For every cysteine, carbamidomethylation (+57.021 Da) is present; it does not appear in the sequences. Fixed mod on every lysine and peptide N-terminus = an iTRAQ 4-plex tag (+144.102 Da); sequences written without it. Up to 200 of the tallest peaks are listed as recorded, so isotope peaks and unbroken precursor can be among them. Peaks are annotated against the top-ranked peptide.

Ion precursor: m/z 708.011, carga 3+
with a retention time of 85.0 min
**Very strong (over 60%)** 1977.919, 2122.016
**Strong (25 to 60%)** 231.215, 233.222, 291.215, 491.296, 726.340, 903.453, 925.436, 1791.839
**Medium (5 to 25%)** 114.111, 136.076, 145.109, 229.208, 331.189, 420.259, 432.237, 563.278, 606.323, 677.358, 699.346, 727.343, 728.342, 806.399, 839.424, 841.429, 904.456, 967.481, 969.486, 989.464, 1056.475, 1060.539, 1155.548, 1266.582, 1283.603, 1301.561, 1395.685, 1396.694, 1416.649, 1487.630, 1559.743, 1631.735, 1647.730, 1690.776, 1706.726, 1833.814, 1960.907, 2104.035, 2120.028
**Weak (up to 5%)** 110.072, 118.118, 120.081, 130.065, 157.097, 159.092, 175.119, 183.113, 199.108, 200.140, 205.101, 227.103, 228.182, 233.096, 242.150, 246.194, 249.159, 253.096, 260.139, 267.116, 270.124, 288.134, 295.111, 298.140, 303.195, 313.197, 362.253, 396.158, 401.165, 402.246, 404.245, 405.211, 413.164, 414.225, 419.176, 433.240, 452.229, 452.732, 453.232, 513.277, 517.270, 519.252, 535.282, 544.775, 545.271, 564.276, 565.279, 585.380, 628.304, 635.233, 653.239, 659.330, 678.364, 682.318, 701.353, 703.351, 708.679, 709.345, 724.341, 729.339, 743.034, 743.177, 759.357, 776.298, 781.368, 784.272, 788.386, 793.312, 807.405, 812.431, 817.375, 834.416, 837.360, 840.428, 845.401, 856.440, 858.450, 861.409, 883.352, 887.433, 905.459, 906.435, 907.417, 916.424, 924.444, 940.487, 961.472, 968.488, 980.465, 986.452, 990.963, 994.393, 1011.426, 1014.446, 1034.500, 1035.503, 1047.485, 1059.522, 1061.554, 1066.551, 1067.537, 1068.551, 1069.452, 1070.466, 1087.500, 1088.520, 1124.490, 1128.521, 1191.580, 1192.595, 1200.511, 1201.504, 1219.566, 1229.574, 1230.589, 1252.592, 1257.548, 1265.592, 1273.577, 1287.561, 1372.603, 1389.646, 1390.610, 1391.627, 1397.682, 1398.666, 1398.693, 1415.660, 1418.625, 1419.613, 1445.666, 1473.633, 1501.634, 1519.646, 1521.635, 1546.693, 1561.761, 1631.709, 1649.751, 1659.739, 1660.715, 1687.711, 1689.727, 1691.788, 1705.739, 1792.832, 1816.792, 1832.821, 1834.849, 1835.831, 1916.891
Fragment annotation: no assignments
Shortlist: no confident match
Neutral mass: 2121.011 Da

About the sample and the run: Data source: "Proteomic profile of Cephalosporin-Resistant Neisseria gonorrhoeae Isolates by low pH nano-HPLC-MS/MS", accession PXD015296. Species of origin: Neisseria gonorrhoeae. Experimental condition: material: cells; medium: GC agar; time: 20 h growth; extract: whole-cell lysate, tryptic peptides; itraq channels: reference strain ATCC 49226 (114) and three cephalosporin-resistant clinical isolates (115, 116, 117). Enzymatic digestion was performed using trypsin. Spectra from Q Exactive.